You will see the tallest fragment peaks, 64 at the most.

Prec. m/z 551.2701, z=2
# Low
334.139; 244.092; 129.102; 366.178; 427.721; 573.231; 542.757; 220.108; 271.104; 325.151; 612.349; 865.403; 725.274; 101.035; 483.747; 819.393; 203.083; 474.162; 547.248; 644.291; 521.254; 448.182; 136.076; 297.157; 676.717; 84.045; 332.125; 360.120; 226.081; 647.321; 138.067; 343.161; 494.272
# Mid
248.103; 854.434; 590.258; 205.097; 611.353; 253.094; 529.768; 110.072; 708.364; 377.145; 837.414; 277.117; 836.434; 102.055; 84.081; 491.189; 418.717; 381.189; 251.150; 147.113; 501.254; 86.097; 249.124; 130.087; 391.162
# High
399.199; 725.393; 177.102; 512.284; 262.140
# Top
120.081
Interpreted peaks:
84.05 imm(E-H2O)
84.08 imm(K-NH3)
86.10 imm(L/I)
101.04 b1
102.06 imm(E)
110.07 imm(H)
120.08 imm(F)
129.10 y1-H2O
130.09 y1-NH3
147.11 y1
220.11 a2
226.08 int. EN-H2O
244.09 int. EN
248.10 b2
249.12 int. FE-CO
251.15 int. IH
253.09 int. HD
262.14 y2
277.12 int. FE
325.15 int. ENV-H2O
343.16 int. ENV
366.18 int. IHD
377.15 b3
381.19 y3-H2O
391.16 int. FEN
399.20 y3
418.72 y7-H2O 2+
427.72 y7 2+
474.16 b4-NH3
491.19 b4
494.27 y4-H2O
501.25 y8 2+
512.28 y4
542.76 prec-NH3 2+
573.23 b5-NH3
590.26 b5
611.35 y5
708.36 y6-NH3
725.39 y6
836.43 y7-H2O
837.41 y7-NH3
854.43 y7
Best candidate: [Carbamyl]-GFENVIHDK
Match confidence: very strong
Runners-up: none
Modifications: carbamylation on the N-terminus
Formula: C48H72N14O16
Calculated mass: 1100.5251 Da

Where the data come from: Sampled organism(s): Homo sapiens. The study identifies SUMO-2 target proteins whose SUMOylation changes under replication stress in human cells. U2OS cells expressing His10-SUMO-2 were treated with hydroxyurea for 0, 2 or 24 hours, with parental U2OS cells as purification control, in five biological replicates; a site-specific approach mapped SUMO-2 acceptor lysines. Protein digestion was performed with trypsin. MS/MS fragmentation: HCD.